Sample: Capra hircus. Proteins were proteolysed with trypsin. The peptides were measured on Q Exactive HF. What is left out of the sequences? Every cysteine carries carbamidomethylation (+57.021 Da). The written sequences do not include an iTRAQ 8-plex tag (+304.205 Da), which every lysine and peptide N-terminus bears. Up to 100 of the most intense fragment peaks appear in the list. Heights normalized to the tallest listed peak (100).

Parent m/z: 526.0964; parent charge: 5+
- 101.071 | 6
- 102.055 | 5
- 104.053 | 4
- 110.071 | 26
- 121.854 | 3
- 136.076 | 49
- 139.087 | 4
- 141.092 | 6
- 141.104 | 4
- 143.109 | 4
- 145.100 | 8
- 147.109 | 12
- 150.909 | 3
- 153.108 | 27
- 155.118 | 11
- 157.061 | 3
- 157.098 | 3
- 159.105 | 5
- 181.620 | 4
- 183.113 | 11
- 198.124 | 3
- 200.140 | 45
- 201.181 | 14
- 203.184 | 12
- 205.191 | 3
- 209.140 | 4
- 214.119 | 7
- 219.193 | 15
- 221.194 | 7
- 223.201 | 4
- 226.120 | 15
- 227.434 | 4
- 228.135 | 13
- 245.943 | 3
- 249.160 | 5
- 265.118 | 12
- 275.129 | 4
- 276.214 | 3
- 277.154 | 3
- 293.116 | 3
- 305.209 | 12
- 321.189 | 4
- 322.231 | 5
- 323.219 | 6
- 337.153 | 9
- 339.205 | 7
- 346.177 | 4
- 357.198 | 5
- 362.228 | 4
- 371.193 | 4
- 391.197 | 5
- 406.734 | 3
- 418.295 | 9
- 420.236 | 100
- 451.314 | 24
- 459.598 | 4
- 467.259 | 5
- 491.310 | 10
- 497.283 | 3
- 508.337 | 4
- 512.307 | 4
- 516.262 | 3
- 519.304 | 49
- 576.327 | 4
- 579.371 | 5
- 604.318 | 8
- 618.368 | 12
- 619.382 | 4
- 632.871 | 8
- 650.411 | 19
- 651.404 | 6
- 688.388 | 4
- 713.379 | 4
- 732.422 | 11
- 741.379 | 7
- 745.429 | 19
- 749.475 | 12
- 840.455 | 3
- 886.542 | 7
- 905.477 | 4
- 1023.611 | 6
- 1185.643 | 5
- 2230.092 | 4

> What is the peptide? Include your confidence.
DVVNIYEPQLQHHVAQK (confidence 0.99)

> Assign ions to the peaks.
101.07 immonium Q, 102.06 immonium E, 110.07 immonium H, 136.08 immonium Y, 214.12 int VN, 249.16 int IY-CO, 277.15 int IY, 305.21 whole tag, 391.20 int NIY, 420.24 b(1), 451.31 y(1), 467.26 int PQLQ, 491.31 a(2), 497.28 y(10) 3+, 512.31 y(6) 2+, 516.26 int LQHH, 519.30 b(2), 576.33 y(7) 2+, 579.37 y(2), 604.32 int PQLQH, 618.37 b(3), 632.87 y(8) 2+, 650.41 y(3), 688.39 y(9)-NH3 2+, 732.42 b(4), 745.43 y(10) 2+, 749.48 y(4), 886.54 y(5), 1023.61 y(6)

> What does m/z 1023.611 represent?
The m/z 1023.611 peak is y(6), meaning the last 6 residues (HHVAQK), charge 1+.

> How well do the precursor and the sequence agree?
The calculated m/z is 526.0970, so the error is -1.2 ppm.

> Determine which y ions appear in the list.
y1, y2, y3, y4, y5, y6, y7, y8 and y10.